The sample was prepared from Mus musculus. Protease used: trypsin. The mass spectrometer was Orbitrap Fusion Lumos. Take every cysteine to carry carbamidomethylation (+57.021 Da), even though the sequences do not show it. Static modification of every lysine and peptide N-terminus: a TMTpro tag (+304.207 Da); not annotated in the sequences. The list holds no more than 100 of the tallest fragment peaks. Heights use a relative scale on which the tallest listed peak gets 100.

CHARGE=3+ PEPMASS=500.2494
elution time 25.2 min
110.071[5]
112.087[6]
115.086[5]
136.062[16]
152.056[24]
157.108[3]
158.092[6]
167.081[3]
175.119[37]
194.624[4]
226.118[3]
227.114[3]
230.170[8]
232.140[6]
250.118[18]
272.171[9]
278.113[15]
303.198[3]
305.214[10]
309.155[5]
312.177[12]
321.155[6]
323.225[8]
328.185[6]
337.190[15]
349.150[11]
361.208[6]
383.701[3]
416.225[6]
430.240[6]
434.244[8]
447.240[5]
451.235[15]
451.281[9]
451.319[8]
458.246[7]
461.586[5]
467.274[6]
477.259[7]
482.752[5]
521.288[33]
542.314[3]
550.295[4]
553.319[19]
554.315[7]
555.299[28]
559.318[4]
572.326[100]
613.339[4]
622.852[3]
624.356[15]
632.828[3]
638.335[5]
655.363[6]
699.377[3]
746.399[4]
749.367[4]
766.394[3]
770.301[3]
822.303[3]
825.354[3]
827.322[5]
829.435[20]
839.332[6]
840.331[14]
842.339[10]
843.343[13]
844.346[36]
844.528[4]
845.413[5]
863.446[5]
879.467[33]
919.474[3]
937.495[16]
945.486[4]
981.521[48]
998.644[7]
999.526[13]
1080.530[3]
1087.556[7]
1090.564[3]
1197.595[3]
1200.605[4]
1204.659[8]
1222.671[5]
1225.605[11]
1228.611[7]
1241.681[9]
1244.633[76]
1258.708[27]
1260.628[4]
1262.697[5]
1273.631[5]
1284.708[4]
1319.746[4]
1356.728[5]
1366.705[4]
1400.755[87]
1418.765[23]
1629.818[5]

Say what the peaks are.
572.326 is y5, 981.521 is y9-H3PO4, 175.119 is y1, 521.288 is b2, 555.299 is y5-NH3, 829.435 is b5-H3PO4, 305.214 is intact tag, 458.246 is y4-NH3, 554.315 is y5-H2O, 232.140 is y2, 158.092 is y1-NH3, 655.363 is y6-H3PO4, 112.087 is imm(R-NH3), 328.185 is y6-H3PO4^2, 746.399 is b4, 194.624 is y3^2, 157.108 is y1-H2O

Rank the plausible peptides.
DTPQT[Phospho]PSRGR - 0.99

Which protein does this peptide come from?
Serine/arginine repetitive matrix protein 2 (Srrm2, Q8BTI8), residues 1424 to 1433.

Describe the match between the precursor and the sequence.
A theoretical m/z of 500.2493 puts the error at +0.1 ppm.

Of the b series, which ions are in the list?
b2 and b4.